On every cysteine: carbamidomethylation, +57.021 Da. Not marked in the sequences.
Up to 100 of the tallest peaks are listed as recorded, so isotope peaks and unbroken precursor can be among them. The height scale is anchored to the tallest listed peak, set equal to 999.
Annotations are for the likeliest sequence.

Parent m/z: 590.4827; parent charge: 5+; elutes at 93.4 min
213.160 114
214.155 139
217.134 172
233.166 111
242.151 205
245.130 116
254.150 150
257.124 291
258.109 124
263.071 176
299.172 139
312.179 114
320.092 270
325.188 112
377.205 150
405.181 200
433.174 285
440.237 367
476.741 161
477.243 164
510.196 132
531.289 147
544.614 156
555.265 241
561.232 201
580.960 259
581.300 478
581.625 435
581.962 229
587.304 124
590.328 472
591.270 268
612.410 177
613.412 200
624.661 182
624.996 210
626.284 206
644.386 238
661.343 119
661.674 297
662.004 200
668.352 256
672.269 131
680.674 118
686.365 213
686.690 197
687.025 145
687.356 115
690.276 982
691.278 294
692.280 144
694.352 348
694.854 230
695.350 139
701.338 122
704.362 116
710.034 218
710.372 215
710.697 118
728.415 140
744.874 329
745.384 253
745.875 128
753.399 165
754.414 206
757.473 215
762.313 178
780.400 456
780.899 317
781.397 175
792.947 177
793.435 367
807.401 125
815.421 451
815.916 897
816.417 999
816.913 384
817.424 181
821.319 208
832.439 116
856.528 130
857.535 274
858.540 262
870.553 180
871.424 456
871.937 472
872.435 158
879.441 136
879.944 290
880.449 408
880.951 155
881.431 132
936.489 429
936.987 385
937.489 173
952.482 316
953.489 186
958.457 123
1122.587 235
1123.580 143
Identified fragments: 312.179 is y2 +HR | 440.237 is y3 +Q | 555.265 is y4 +D | 668.352 is y5 +I | 815.421 is y6 +F | 952.482 is y7 +H | 476.741 is y7 2+ | 1122.587 is y9 +GL | 694.352 is y11 2+ +HQ | 744.874 is y12 2+ +T | 780.400 is y13 2+ +A | 815.916 is y14 2+ +A | 879.944 is y15 2+ +Q | 936.489 is y16 2+ +L | 624.661 is y16 3+ | 686.365 is y18 3+ +GQ | 710.034 is y19 3+ +A | 263.071 is b2 +DM(ox) | 320.092 is b3 +G | 433.174 is b4 +L | 561.232 is b5 +Q | 690.276 is b6 +E | 821.319 is b7 +M | 807.401 is y14-NH3 2+ | 871.424 is y15-NH3 2+ | 626.284 is b6-CH4SO | 672.269 is b6-H2O | 405.181 is a4 | 214.155 is internal-LQ-CO | 242.151 is internal-LQ | 257.124 is internal-AGQ | 258.109 is internal-QE | 299.172 is internal-GLQ | 477.243 is y7 2+ isotope | 624.996 is y16 3+ isotope | 691.278 is b6 isotope | 692.280 is b6 2nd isotope | 694.854 is y11 2+ isotope | 695.350 is y11 2+ 2nd isotope | 710.372 is y19 3+ isotope | 780.899 is y13 2+ isotope | 781.397 is y13 2+ 2nd isotope | 816.417 is y14 2+ isotope | 816.913 is y14 2+ 2nd isotope | 880.449 is y15 2+ isotope | 880.951 is y15 2+ 2nd isotope | 936.987 is y16 2+ isotope | 937.489 is y16 2+ 2nd isotope | 953.489 is y7 isotope | 1123.580 is y9 isotope
Call: DM(ox)GLQEMAGQLQAATHQGLHFIDQHR, 99%
Theoretical neutral mass: 2947.3817 Da; Error: -1.6 ppm; Bonds covered: 20 of 25; Protein's organism: Homo sapiens; Neutral mass: 2947.377 Da; Stretches of unproven order: D1-M2, G9-Q10, H16-Q17, G18-L19, H25-R26

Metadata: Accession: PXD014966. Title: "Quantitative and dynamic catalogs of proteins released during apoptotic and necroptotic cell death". This sample is of Homo sapiens origin. Conditions of this sample: time: 7 h; method: label-free. Proteins were cut into peptides with trypsin. Fragmentation technique: HCD.